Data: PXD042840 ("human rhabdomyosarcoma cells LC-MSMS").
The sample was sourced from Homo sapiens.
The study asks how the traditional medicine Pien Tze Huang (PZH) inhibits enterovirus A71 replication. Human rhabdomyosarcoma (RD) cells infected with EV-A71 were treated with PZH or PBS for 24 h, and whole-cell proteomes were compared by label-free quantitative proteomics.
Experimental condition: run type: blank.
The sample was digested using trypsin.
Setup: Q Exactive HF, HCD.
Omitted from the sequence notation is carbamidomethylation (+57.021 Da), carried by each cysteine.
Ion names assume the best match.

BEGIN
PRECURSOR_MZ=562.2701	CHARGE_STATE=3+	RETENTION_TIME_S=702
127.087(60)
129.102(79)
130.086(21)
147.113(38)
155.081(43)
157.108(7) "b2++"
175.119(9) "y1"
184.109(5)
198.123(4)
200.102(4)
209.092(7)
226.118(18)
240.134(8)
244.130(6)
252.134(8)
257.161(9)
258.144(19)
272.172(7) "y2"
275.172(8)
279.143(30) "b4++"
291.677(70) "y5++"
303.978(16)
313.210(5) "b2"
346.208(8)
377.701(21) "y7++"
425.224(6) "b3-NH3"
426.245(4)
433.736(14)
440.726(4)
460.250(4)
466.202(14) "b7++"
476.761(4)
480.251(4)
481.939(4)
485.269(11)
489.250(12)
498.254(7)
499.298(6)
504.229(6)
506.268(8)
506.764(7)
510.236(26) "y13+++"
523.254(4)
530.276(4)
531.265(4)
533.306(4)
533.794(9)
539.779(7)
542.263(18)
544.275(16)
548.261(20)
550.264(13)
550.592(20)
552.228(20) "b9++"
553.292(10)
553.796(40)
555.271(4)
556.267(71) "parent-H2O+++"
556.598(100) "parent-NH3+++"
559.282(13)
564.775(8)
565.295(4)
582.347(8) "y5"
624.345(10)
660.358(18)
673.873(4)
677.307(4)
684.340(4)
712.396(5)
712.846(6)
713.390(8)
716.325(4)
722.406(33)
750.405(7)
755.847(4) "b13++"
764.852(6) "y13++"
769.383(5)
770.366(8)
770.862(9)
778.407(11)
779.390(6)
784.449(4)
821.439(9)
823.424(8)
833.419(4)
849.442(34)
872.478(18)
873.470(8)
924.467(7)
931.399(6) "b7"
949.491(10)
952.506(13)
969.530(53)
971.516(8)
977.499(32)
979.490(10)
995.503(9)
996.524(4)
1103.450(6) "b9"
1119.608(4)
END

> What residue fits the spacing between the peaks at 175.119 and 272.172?
The spacing comes out at 97.053. That corresponds to proline (P), residue mass 97.053.

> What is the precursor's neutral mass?
Subtract 1.00728 from the m/z and multiply the result by 3: 1683.788 Da.

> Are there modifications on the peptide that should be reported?
Negative.

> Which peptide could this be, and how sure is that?
RREDQMDGDGPRPR
Chance of being right: 99%